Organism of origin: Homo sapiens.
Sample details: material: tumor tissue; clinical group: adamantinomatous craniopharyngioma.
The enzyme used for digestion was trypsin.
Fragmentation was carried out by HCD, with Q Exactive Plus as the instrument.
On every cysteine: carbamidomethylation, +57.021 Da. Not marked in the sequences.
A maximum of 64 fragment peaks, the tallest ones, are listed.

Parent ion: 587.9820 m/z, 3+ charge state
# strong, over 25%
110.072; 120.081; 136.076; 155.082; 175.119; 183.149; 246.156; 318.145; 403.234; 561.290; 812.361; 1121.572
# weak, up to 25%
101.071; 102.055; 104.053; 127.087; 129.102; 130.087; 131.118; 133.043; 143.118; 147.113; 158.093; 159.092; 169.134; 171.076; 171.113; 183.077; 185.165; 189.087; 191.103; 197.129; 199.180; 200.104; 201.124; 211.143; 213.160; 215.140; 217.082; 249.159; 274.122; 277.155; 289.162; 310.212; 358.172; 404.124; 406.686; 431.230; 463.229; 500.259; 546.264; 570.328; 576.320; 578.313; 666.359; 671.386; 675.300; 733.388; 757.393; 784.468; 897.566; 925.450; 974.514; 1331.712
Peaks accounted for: y1+ (175.119); y2+ (289.162); y5+ (546.264); y6+ (675.300); y7+ (812.361); y7++ (406.686); y8+ (925.450); y8++ (463.229); y10+ (1121.572); y10++ (561.290); y12+ (1331.712); y12++ (666.359); b2+ (155.082); b3+ (318.145); b4+ (431.230); y1-NH3+ (158.093); a2+ (127.087); a4+ (403.234); internal PV-CO (169.134); internal IP-CO (183.149); internal VL-CO (185.165); internal PV (197.129); internal IP (211.143); internal VL (213.160); internal YI-CO (249.159); internal YI (277.155); internal IPV (310.212); imm E (102.055); imm H (110.072); imm Y (136.076)
Likeliest peptide: PGYIPIPVLHEGAENR
Probability correct: 99%
Modifications: none
Error: +1.8 ppm
Intensity explained: 65%
Cleavages seen: 10 of 15
Source protein: BAG family molecular chaperone regulator 3 (BAG3, O95817)
Protein's organism: Homo sapiens
Precursor neutral mass: 1760.924 Da
Order not fixed by the main ion series: P1-G2, P5-I6, P7-V8, G12-E14